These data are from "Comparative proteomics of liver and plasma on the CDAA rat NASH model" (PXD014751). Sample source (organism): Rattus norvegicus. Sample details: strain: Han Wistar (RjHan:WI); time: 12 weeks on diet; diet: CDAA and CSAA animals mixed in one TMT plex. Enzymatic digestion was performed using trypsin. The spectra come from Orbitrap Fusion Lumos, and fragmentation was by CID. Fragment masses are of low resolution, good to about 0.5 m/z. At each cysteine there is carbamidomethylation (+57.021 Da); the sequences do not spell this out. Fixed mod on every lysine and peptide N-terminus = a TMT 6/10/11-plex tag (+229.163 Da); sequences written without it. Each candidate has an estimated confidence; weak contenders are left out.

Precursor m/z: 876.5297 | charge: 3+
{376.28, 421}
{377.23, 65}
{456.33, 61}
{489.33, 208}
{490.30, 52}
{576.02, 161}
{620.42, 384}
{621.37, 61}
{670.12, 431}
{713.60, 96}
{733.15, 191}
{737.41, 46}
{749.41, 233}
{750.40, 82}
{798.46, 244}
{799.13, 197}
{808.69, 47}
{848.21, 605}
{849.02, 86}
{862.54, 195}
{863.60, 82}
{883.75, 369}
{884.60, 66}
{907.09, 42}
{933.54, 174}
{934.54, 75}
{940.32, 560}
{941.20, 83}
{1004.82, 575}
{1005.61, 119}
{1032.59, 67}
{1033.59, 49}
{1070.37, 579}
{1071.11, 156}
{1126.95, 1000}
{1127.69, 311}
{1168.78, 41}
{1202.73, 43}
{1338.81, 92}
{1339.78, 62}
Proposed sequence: IIPAIATSTAAVSGLVALEMIK (confident)
Chemical formula: C114[13C]8H213N25[15N]2O33S
Bonds covered: 13 of 21
Precursor neutral mass: 2626.567 Da
Order not fixed by the main ion series: I1-I2, P3-I5, T7-A10, A11-V12, G14-L15
Interpreted peaks:
b21++	1126.95
b16++	848.21
b20++	1070.37
b19++	1004.82
b18++	940.32
b12++	670.12
y1	376.28
y3	620.42
b17++	883.75
y8-H2O	1127.69
b15++	798.46
y4	749.41
y2	489.33
y5	862.54
b14-H2O++	733.15
y6	933.54
b13++	713.60
b12	1338.81
y4 isotope	750.40
y5 isotope	863.60
y6 isotope	934.54
y7	1032.59
y1 isotope	377.23
b12 isotope	1339.78
b2	456.33
y3 isotope	621.37
y2 isotope	490.30
y7 isotope	1033.59
b6	808.69
b5	737.41
y9	1202.73
b10	1168.78